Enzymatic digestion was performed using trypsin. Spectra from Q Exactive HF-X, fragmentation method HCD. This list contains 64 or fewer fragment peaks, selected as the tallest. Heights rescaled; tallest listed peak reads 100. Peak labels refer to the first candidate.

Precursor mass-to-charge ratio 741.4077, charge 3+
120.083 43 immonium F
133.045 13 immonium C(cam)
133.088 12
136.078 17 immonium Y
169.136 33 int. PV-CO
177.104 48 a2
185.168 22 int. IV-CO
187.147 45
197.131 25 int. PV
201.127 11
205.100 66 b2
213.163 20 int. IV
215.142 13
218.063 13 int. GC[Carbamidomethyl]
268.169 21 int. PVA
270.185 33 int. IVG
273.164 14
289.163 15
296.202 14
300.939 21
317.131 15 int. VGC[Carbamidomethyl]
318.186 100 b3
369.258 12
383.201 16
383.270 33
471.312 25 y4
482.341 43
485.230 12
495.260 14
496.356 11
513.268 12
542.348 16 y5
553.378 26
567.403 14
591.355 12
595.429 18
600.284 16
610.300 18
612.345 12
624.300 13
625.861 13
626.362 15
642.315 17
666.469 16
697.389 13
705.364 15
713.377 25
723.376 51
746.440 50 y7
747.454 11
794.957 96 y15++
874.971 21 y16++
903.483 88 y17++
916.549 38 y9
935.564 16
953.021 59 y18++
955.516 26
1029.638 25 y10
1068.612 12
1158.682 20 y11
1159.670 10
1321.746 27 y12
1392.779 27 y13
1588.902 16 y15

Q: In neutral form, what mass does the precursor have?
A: 2221.201 Da, calculated as (m/z − 1.00728) × 3.

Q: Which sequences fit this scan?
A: GFIVGC[Carbamidomethyl]PVAYELGIGFAPARK
Estimated probability: 0.99

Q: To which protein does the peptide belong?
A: Adenine phosphoribosyltransferase (apt, A0A2R8A0D0, Carnobacterium divergens), residues 59 to 79.

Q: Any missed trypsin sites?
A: 1 left uncut: after R20.

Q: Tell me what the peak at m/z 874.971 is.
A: At m/z 874.971: y16++, corresponding to the last 16 residues (CPVAYELGIGFAPARK), charge 2+.